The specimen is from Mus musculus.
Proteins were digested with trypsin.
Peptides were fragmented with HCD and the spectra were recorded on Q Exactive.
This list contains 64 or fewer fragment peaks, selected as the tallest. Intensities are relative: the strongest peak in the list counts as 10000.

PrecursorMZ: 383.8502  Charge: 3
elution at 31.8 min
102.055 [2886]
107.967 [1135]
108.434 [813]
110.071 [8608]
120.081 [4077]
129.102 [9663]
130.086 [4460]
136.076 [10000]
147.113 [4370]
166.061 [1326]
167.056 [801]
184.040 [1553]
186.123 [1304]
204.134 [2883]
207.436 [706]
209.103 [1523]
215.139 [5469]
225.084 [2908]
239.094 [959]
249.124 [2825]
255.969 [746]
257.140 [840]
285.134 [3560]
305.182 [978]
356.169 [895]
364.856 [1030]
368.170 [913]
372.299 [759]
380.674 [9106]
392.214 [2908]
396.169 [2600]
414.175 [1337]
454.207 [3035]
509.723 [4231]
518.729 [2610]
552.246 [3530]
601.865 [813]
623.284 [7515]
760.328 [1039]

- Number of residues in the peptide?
  Residues: 10.

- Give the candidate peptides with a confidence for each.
  LEFHAC[Carbamidomethyl]STGK
Chance of being right: 0.99
Other candidates: none in contention

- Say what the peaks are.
  102.055 (imm(E)) | 110.071 (imm(H)) | 120.081 (imm(F)) | 129.102 (y1-18) | 130.086 (y1-17) | 147.113 (y1) | 186.123 (y2-18) | 204.134 (y2) | 209.103 (internal-HA) | 215.139 (a2) | 257.140 (internal-FH-28) | 285.134 (internal-FH) | 305.182 (y3) | 356.169 (internal-FHA) | 380.674 (y7^2) | 392.214 (y4) | 414.175 (b7-18^2) | 454.207 (y8^2) | 509.723 (y9-18^2) | 518.729 (y9^2) | 552.246 (y5) | 623.284 (y6)

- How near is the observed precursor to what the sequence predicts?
  The m/z should be 383.8501 in theory, so the error is +0.3 ppm.

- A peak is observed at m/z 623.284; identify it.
  The identity of the m/z 623.284 peak is y6: the last 6 residues (ACSTGK), charge 1+.

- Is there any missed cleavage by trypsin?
  No.

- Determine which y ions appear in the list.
  y1, y2, y3, y4, y5, y6, y7, y8 and y9.